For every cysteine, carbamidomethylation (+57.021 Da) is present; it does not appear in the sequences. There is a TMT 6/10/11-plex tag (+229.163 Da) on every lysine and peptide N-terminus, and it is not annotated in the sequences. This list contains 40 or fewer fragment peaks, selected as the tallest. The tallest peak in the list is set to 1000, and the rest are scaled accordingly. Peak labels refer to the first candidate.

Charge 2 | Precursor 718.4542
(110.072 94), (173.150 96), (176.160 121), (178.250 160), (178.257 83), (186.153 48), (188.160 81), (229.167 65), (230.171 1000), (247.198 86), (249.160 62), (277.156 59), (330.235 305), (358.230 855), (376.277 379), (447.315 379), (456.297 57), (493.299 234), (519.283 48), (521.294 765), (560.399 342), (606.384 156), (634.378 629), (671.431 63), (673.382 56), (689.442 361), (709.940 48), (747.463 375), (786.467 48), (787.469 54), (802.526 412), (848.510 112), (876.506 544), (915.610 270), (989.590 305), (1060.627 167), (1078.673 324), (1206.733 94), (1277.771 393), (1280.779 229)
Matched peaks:
376.277,y1 +K
447.315,y2 +A
560.399,y3 +L
689.442,y4 +E
802.526,y5 +I
915.610,y6 +I
1078.673,y7 +Y
358.230,b1 +Q
521.294,b2 +Y
634.378,b3 +I
747.463,b4 +I
876.506,b5 +E
989.590,b6 +L
1060.627,b7 +A
671.431,y4-H2O
330.235,a1
493.299,a2
606.384,a3
848.510,a5
709.940,precursor-NH3++
249.160,int. YI-CO
277.156,int. YI
519.283,int. YIIE
230.171,intact tag
Peptide: QYIIELAK - 99%
Elemental formula: C62[13C]8H116N12[15N]2O17; Precursor mass error: +6.0 ppm; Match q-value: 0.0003; Organism: Desulfitobacterium hafniense; Measured neutral mass: 1434.894 Da

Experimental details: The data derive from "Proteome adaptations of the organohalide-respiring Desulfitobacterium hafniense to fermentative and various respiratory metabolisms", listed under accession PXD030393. The sample derives from Desulfitobacterium hafniense DCB-2. The peptides come from proteins digested with trypsin. Instrument: Orbitrap Fusion Lumos (fragmentation by HCD).